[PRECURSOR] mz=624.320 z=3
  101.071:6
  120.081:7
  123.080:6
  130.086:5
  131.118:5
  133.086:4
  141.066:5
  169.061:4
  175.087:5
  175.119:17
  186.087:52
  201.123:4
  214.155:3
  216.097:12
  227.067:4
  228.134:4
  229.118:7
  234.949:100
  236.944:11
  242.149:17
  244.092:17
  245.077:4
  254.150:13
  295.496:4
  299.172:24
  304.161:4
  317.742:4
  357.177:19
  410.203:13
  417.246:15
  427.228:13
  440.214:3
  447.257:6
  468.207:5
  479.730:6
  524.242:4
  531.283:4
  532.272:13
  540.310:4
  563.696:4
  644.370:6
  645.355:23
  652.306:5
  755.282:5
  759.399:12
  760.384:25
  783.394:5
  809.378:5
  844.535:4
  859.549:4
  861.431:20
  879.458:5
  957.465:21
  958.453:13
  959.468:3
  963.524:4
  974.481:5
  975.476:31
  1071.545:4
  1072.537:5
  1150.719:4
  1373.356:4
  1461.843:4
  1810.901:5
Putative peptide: ANLQIDQINTDLN[Deamidated]LER [very strong, 99%]
Modified residues: deamidation on N13
Formula: C78H131N23O30
Organism: Homo sapiens
Assigned peaks: 175.119: y1, 304.161: y2, 417.246: y3, 532.272: y4, 645.355: y5, 760.384: y6, 861.431: y7, 975.476: y8, 186.087: b2, 299.172: b3, 427.228: b4, 540.310: b5, 783.394: b7, 957.465: y8-18, 958.453: y8-17, 479.730: y8-17(2+), 169.061: b2-17, 410.203: b4-17, 879.458: b8-17, 201.123: int(ID-28), 214.155: int(LQ-28), 216.097: int(NT), 228.134: int(NL), 229.118: int(ID), 242.149: int(LQ), 244.092: int(DQ), 357.177: int(QID), 101.071: imm Q

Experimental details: The sample under study is from Homo sapiens. Sample details: strain: Kit225; material: T-cells; silac mix: unstimulated (light), IL-2 5 min (medium), IL-15 5 min (heavy); method: triple SILAC, Q Exactive; extract: phosphotyrosine immunoprecipitation. The protease used was trypsin. Fragmentation used: HCD.